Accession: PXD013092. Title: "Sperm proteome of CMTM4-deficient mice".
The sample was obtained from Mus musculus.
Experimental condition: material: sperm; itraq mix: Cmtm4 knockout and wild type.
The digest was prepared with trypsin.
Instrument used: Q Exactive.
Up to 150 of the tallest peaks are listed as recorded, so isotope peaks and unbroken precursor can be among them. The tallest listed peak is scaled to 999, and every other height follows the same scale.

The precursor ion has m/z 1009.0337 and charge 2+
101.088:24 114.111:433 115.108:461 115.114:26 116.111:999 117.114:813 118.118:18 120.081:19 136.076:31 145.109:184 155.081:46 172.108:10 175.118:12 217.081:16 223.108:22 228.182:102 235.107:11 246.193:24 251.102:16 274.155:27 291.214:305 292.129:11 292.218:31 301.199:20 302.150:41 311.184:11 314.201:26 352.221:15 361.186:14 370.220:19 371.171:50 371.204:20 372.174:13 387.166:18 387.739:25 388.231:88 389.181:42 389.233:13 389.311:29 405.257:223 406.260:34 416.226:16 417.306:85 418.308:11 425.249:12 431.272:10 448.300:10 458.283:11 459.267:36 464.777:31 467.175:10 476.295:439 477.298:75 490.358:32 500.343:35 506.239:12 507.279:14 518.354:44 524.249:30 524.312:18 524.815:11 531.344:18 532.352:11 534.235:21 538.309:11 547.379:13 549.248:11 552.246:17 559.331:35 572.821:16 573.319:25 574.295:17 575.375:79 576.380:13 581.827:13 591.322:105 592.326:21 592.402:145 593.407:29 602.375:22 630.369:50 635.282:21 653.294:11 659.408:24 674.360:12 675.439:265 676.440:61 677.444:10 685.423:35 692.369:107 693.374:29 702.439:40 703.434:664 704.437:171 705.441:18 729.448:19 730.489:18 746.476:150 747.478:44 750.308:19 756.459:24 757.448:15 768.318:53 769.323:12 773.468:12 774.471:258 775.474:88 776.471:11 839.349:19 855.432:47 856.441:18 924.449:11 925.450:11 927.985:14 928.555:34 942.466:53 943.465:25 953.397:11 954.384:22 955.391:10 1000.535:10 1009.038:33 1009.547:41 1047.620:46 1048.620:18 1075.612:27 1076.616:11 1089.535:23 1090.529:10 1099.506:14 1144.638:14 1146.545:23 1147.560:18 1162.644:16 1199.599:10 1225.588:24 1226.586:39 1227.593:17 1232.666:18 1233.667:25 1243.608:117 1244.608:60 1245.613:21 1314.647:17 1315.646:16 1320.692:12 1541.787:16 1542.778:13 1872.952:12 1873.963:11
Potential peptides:
  [iTRAQ4plex]-K[iTRAQ4plex]TGQAPGFSYTDANK[iTRAQ4plex], 99%
Elemental formula: C81[13C]9H141N22[15N]3O27 | Monoisotopic mass: 2016.0642 Da | Error: -5.6 ppm | Share of listed intensity explained: 85% | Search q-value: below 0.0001 | Neutral mass: 2016.053 Da | Order taken from the database: none
Peak labels:
ion	m/z
reporter ion	116.111
reporter ion	117.114
b4	703.434
reporter ion	115.108
y3	476.295
reporter ion	114.111
y1	291.214
a4	675.439
b5	774.471
y2	405.257
cleaved tag	145.109
b4 M+1	704.437
a5	746.476
y10	1243.608
y5	692.369
y4	591.322
y2-NH3	388.231
b5 M+1	775.474
b1	417.306
b3	575.375
y3 M+1	477.298
a4 M+1	676.440
y10 M+1	1244.608
y7	942.466
y6	855.432
PG internal	155.081
a8	1047.620
b2	518.354
a5 M+1	747.478
PGFS internal	389.181
PGF internal	302.150
prec^2 M+1	1009.547
y10-NH3	1226.586
y3-NH3	459.267
b2-H2O	500.343
b4-H2O	685.423
y2 M+1	406.260
prec^2	1009.038
a2	490.358
immonium Y	136.076
y1 M+1	292.218
b7^2	464.777
y5 M+1	693.374
a1	389.311
b8	1075.612
reporter ion	115.114
y7 M+1	943.465
y10-H2O	1225.588
b5-H2O	756.459
y8	1089.535
y9	1146.545
SY-CO internal	223.108
y10 M+2	1245.613
y4 M+1	592.326
immonium F	120.081
b4 M+2	705.441
y6 M+1	856.441
a8 M+1	1048.620
reporter ion M+1	118.118
y11	1314.647
y10-NH3 M+1	1227.593
PGFSY internal	552.246
y4-NH3	574.295
TD internal	217.081
b9	1162.644
b12	1541.787
b9-H2O^2	572.821
SY internal	251.102
y11 M+1	1315.646
b5-NH3	757.448
b9-H2O	1144.638
b3 M+1	576.380
a3	547.379
y2-NH3 M+1	389.233
b9^2	581.827
b12 M+1	1542.778
y5-H2O	674.360
PGFSYT internal	653.294
FS internal	235.107
y3-H2O	458.283
y7-H2O	924.449
b5 M+2	776.471
GFS internal	292.129
b8 M+1	1076.616
b1 M+1	418.308
y7-H2O M+1	925.450
b8^2	538.309
prec-NH3^2	1000.535
SYTD internal	467.175
y8 M+1	1090.529
a4 M+2	677.444